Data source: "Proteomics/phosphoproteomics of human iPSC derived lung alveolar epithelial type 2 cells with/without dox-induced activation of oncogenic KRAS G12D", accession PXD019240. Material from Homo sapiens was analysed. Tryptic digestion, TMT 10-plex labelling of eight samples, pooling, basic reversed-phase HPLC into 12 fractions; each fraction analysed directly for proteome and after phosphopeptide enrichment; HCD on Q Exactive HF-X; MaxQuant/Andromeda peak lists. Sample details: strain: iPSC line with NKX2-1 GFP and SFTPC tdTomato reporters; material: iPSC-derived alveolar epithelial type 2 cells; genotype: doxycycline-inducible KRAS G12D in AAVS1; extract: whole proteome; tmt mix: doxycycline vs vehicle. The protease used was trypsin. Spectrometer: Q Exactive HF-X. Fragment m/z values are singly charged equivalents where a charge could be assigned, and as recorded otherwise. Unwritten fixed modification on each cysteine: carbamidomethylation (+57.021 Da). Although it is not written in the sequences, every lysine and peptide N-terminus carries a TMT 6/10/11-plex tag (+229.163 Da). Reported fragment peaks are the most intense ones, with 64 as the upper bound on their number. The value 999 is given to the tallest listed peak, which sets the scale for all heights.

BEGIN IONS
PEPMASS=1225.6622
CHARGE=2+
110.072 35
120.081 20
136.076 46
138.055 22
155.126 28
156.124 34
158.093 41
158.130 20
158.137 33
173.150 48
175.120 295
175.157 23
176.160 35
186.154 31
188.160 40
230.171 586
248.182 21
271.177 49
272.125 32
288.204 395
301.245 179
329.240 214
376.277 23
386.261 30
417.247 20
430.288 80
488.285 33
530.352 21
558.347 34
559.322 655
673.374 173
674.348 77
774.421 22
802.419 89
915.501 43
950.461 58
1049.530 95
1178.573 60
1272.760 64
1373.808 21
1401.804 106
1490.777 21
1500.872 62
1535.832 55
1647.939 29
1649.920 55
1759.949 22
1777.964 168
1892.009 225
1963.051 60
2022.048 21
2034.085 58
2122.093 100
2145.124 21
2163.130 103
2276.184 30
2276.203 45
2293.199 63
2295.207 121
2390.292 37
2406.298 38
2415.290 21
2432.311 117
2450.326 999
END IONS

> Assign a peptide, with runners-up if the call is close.
VTQDELKEVFEDAAEIR (prob. 0.99)

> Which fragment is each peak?
2450.326 is precursor | 559.322 is y5 | 230.171 is tag ion | 288.204 is y2 | 175.120 is y1 | 1892.009 is b12 | 329.240 is b1 | 301.245 is a1 | 673.374 is b4 | 1777.964 is y13 | 1401.804 is b8 | 2163.130 is b15 | 2122.093 is y16 | 1049.530 is y9 | 802.419 is b5 | 430.288 is b2 | 674.348 is y6 | 1272.760 is b7 | 1500.872 is b9 | 1963.051 is b13 | 1178.573 is y10 | 2034.085 is b14 | 950.461 is y8 | 1535.832 is y11 | 271.177 is y2-NH3 | 2276.203 is b16 | 915.501 is b6 | 158.093 is y1-NH3 | 558.347 is b3 | 488.285 is y4 | 272.125 is AAE internal | 1647.939 is b10 | 1759.949 is b11-NH3 | 774.421 is a5 | 530.352 is a3 | 2145.124 is b15-H2O | 1373.808 is a8 | 120.081 is imm. F | 417.247 is y3